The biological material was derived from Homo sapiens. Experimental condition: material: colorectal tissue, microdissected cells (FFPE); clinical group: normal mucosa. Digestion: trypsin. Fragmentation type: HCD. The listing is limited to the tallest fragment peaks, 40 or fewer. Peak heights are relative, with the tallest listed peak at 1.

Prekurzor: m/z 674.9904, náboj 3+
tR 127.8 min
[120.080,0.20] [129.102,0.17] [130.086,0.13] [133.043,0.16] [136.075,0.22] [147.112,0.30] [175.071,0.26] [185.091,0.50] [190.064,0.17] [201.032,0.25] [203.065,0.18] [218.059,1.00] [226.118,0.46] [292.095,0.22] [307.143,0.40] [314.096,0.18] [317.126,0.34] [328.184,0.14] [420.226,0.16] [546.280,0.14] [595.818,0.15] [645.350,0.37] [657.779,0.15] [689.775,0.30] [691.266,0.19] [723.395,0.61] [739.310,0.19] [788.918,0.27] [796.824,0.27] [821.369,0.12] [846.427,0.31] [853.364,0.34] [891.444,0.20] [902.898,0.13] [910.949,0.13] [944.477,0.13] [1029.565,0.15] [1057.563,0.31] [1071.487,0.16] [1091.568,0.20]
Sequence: DSEDMGVVVSLGTGNRC(+57.02)VK
Conf.: 0.99
Alternatives: nothing close
Modified residues: carbamidomethylation on C17
Share of listed intensity explained: 35%
Source protein: Double-stranded RNA-specific adenosine deaminase (ADAR, P55265)
Stretches of unproven order: D1-S2, G6-V7, S10-L11, G12-V18
Marked peaks: 129.102 (y1-H2O), 130.086 (y1-NH3), 133.043 (immonium C(cam)), 147.112 (y1), 175.071 (a2), 203.065 (b2), 314.096 (b3-H2O), 546.280 (y10^2), 595.818 (y11^2), 645.350 (y12^2), 723.395 (y14^2), 788.918 (y15^2), 846.427 (y16^2), 891.444 (y8), 910.949 (y17^2)